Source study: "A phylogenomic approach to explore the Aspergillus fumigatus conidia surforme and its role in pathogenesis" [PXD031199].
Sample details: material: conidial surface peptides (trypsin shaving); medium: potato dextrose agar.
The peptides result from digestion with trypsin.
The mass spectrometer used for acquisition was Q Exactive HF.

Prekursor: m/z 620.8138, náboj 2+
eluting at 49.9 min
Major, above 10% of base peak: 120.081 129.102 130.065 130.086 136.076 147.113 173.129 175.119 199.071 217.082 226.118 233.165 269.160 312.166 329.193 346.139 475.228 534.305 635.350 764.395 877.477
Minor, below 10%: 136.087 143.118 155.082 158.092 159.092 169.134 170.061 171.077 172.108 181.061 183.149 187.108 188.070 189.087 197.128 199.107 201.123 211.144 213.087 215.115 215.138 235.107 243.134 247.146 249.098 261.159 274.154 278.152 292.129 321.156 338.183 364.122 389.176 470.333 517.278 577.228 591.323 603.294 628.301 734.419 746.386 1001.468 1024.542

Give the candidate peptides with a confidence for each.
{"ESFLETPVYR": "99%"}

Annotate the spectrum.
y_1 +R at 175.119, y_2 +Y at 338.183, y_4 +PV at 534.305, y_5 +T at 635.350, y_6 +E at 764.395, y_7 +L at 877.477, y_8 +F at 1024.542, b_2 +ES at 217.082, y_1-NH3 at 158.092, y_2-NH3 at 321.156, y_4-NH3 at 517.278, y_6-H2O at 746.386, b_2-H2O at 199.071, b_3-H2O at 346.139, a_2 at 189.087, internal PV-CO at 169.134, internal PV at 197.128, internal TP at 199.107, internal LE-CO at 215.138, internal FL-CO at 233.165, internal SF at 235.107, internal LE at 243.134, internal FL at 261.159, immonium F at 120.081, immonium Y at 136.076

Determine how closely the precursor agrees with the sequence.
With a calculated m/z of 620.8141, the error comes to -0.4 ppm.

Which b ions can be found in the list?
b2.

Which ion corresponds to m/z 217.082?
m/z: 217.082 | Ion: b_2 | Description: the first 2 residues (ES), charge 1+

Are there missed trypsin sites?
The peptide contains none.